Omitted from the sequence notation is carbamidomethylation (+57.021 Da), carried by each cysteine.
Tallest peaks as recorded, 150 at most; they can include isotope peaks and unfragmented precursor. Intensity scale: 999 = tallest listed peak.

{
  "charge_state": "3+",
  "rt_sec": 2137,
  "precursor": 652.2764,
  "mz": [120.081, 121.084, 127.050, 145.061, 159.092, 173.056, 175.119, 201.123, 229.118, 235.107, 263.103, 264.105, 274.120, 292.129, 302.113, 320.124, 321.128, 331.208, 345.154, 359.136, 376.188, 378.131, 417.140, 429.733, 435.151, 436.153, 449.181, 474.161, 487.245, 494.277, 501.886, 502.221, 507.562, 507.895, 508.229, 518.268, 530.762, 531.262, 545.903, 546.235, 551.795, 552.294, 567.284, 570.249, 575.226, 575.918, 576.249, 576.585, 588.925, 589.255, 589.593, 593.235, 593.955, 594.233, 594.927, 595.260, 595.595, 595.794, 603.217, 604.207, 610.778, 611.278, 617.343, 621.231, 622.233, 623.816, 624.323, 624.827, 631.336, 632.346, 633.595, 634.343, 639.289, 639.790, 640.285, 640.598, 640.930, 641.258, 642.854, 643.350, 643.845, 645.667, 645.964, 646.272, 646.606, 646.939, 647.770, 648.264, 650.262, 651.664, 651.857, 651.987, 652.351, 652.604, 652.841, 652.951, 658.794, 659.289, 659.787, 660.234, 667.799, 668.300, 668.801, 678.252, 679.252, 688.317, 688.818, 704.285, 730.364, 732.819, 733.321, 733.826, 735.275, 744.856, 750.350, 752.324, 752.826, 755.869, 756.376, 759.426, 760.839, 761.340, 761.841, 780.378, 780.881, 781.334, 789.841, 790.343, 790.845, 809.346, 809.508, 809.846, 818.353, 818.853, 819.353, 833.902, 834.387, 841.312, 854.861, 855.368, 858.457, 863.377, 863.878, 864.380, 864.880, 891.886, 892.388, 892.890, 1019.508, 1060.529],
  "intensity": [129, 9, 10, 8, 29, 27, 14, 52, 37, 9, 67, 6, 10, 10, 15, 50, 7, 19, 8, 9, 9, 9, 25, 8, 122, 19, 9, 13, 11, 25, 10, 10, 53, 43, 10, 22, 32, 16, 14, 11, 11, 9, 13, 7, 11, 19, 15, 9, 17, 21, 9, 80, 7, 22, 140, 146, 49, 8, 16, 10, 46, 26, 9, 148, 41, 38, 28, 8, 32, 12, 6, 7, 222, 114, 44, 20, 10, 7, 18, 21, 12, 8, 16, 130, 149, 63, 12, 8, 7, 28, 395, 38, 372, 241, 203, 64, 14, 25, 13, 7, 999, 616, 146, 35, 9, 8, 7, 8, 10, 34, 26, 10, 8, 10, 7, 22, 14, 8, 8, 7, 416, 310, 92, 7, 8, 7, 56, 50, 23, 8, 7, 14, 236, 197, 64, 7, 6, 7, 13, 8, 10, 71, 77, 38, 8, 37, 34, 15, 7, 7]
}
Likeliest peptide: GDFDWGGCSDNIHYGVR
How sure: 99%
Modified residues: only the fixed ones
Theoretical neutral mass: 1953.8064 Da
Mass error: +0.5 ppm
Intensity explained: 67%
Cleavages seen: 14 of 16
Observed mass: 1953.807 Da
Stretches of unproven order: G1-D2, N11-I12
Identified fragments:
imm. F 120.081
imm. F isotope 121.084
a2 145.061
imm. W 159.092
b2 173.056
y1 175.119
internal DF-CO 235.107
internal DF 263.103
internal DF isotope 264.105
a3 292.129
b3-H2O 302.113
b3 320.124
b3 isotope 321.128
y3 331.208
internal DWG 359.136
internal DFD 378.131
b4-H2O 417.140
y7^2+ 429.733
b4 435.151
b4 isotope 436.153
internal FDW 449.181
y8^2+ 487.245
y4 494.277
y9^2+ 530.762
y9^2+ isotope 531.262
y14^3+ 545.903
y14^3+ isotope 546.235
a5 593.235
y15^3+ 594.927
y15^3+ isotope 595.260
y15^3+ 2nd isotope 595.595
b5-H2O 603.217
y10^2+ 610.778
y10^2+ isotope 611.278
b5 621.231
b5 isotope 622.233
y5 631.336
y11^2+ 639.289
y11^2+ isotope 639.790
p-H2O^3+ 646.272
p-H2O^3+ isotope 646.606
p-H2O^3+ 2nd isotope 646.939
y12-H2O^2+ 658.794
y12-NH3^2+ 659.289
y12-NH3^2+ isotope 659.787
y12^2+ 667.799
y12^2+ isotope 668.300
y12^2+ 2nd isotope 668.801
b6 678.252
b6 isotope 679.252
b7 735.275
y13-NH3^2+ 752.324
y13-NH3^2+ isotope 752.826
y13^2+ 760.839
y13^2+ isotope 761.340
y13^2+ 2nd isotope 761.841
y14-H2O^2+ 809.346
y14-NH3^2+ 809.846
y14^2+ 818.353
y14^2+ isotope 818.853
y14^2+ 2nd isotope 819.353
b15^2+ 841.312
y7 858.457
y15^2+ 891.886
y15^2+ isotope 892.388
y15^2+ 2nd isotope 892.890

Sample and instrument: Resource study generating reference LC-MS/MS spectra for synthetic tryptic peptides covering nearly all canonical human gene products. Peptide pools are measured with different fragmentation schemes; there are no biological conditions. Conditions of this sample: run type: standard. The peptide ions were fragmented by HCD. No biological sample was used; the peptides were synthesised.